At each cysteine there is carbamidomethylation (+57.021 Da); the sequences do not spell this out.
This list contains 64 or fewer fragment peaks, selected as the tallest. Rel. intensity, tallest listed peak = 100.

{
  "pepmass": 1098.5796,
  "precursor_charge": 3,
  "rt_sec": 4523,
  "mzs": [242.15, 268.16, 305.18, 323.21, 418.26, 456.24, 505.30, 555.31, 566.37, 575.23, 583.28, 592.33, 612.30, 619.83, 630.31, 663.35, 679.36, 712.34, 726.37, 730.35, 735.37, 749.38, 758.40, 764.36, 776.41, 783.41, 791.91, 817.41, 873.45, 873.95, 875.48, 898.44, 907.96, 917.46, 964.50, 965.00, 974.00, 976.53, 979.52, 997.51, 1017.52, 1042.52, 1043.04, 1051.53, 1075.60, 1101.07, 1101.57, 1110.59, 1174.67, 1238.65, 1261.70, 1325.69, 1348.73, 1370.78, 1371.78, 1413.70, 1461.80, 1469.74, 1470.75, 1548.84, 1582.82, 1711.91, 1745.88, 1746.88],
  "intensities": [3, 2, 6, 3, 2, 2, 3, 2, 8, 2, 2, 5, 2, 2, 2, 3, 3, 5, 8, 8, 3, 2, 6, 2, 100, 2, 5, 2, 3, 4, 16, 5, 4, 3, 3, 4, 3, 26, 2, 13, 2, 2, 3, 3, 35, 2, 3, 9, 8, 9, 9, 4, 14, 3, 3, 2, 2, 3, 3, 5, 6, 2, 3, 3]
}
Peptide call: TSGVHTFPAVLQSSGLYSLSSVVTVPSSSLGTK, probability 99%
Modifications: none
Elemental formula: C146H237N37O49
Theoretical neutral mass: 3292.7191 Da
From protein: Immunoglobulin heavy constant gamma 4 (IGHG4, P01861)
Precursor neutral mass: 3292.717 Da
Residues the ladder does not order: T1-T6, P8-A9, S14-G15, G31-K33
Labelled peaks:
  242.15 internal LQ
  268.16 internal PAV
  305.18 y3
  418.26 y4
  505.30 y5
  583.28 b6
  592.33 y6
  619.83 b12++
  663.35 b13++
  679.36 y7
  712.34 b7-H2O
  726.37 b15-H2O++
  730.35 b7
  735.37 b15++
  758.40 y8-H2O
  776.41 y8
  783.41 b16-NH3++
  791.91 b16++
  873.45 b17++
  875.48 y9
  898.44 b9
  907.96 b18-H2O++
  964.50 b19-H2O++
  965.00 b19-NH3++
  976.53 y10
  997.51 b10
  1051.53 b21-H2O++
  1075.60 y11
  1101.07 b22-H2O++
  1101.57 b22-H2O++ iso1
  1110.59 b11
  1174.67 y12
  1238.65 b12
  1261.70 y13
  1325.69 b13
  1348.73 y14
  1461.80 y15
  1469.74 b15
  1470.75 b15 iso1
  1548.84 y16
  1582.82 b16
  1711.91 y17
  1745.88 b17
  1746.88 b17 iso1

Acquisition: The analysed material came from Homo sapiens. Conditions of this sample: material: serum antibodies; extract: desmoglein affinity-purified (bound) fraction; method: LC-MS/MS, Q Exactive Plus. Fragmentation by HCD.